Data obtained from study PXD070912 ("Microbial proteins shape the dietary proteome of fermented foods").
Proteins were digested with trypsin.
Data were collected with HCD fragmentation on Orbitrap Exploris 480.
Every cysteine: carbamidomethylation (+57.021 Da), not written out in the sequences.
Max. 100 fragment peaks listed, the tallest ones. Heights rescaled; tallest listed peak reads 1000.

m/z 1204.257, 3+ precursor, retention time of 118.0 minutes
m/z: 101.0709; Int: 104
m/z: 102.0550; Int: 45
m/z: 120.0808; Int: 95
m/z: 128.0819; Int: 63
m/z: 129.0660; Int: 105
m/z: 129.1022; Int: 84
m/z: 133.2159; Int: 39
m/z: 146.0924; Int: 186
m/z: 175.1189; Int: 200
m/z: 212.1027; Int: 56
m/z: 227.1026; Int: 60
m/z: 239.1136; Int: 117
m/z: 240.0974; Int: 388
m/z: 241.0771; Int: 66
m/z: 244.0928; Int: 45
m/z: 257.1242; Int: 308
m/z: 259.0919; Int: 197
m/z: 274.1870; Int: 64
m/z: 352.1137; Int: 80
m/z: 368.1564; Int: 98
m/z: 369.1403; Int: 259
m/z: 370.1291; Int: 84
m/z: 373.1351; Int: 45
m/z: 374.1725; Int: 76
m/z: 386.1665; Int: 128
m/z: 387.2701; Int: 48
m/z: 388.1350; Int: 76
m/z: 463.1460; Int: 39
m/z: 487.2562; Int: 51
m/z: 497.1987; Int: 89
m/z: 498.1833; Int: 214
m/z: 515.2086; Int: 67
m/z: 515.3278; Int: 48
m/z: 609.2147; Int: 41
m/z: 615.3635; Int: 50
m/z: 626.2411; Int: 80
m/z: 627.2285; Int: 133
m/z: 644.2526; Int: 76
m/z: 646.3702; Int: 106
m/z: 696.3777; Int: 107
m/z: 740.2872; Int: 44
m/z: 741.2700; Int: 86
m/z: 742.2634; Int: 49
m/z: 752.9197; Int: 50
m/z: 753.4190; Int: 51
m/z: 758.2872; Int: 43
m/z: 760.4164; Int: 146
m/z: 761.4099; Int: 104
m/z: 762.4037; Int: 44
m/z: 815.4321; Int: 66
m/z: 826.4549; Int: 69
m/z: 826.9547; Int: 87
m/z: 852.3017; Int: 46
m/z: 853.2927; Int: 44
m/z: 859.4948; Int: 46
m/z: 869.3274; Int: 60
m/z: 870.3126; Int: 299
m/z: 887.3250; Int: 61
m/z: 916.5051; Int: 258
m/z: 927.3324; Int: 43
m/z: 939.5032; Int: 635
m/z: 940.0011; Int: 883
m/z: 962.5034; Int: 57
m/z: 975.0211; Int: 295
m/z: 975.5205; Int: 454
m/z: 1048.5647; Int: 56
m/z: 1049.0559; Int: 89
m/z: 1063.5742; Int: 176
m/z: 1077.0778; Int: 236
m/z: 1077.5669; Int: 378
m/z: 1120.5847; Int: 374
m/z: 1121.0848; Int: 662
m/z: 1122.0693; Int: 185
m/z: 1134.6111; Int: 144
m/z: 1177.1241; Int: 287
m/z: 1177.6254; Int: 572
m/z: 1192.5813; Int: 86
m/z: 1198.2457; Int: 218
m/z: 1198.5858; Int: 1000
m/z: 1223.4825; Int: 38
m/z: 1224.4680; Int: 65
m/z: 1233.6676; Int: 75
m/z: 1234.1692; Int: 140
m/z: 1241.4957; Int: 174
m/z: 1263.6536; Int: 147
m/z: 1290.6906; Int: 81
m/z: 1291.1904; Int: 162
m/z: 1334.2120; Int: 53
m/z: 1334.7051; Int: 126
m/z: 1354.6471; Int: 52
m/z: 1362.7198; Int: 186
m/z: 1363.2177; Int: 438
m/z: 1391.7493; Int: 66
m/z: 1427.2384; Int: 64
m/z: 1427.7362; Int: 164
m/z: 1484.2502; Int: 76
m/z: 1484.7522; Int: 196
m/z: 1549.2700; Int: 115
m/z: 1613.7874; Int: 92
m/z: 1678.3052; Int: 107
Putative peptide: QQEEENEGSNILSGFAPEFLKEAFGVNMQIVR (confidence 99%)
Modified residues: none
Molecular formula: C158H244N42O53S
Monoisotopic mass: 3609.7410 Da
Intensity explained: 83%
Bonds covered: 29 of 31
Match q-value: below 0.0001
Peak identities: 1198.5858 [p-NH3^3]; 940.0011 [y16^2+i]; 1121.0848 [y20^2+i]; 939.5032 [y16^2]; 1177.6254 [y21^2+i]; 975.5205 [y17^2+i]; 1363.2177 [y25^2+i]; 240.0974 [b2-NH3]; 1120.5847 [y20^2]; 257.1242 [b2]; 870.3126 [b7-NH3]; 975.0211 [y17^2]; 1177.1241 [y21^2]; 369.1403 [b3-NH3]; 916.5051 [y8]; 1077.0778 [y19^2]; 1198.2457 [p-H2O^3]; 498.1833 [b4-NH3]; 175.1189 [y1]; 259.0919 [EE internal]; 1484.7522 [y27^2+i]; 1362.7198 [y25^2]; 1063.5742 [y9]; 1241.4957 [b11-NH3]; 1427.7362 [y26^2+i]; 1291.1904 [y23^2+i]; 1263.6536 [y11]; 760.4164 [y6]; 1134.6111 [y10]; 1234.1692 [y22^2+i]; 627.2285 [b5-NH3]; 386.1665 [b3]; 1334.7051 [y24^2+i]; 239.1136 [b2-H2O]; 696.3777 [y12^2]; 646.3702 [y5]; 101.0709 [a1]; 368.1564 [b3-H2O]; 120.0808 [immonium F]; 497.1987 [b4-H2O]; 826.9547 [y14^2+i]; 741.2700 [b6-NH3]; 1290.6906 [y23^2]; 626.2411 [b5-H2O]; 1484.2502 [y27^2]; 388.1350 [EEE internal]; 374.1725 [PEF internal]; 644.2526 [b5]; 1233.6676 [y22^2]; 826.4549 [y14^2]; 515.2086 [b4]; 1391.7493 [y12]; 274.1870 [y2]; 1427.2384 [y26^2]; 227.1026 [PE internal]; 869.3274 [b7-H2O]; 1048.5647 [y18^2]; 1334.2120 [y24^2]; 487.2562 [PEFL internal]; 753.4190 [y13^2+i]; 752.9197 [y13^2]; 387.2701 [y3]; 515.3278 [y4]; 859.4948 [y7]; 102.0550 [immonium E]; 244.0928 [EN internal]; 373.1351 [EEN internal]; 740.2872 [b6-H2O]; 927.3324 [b8-NH3]; 758.2872 [b6]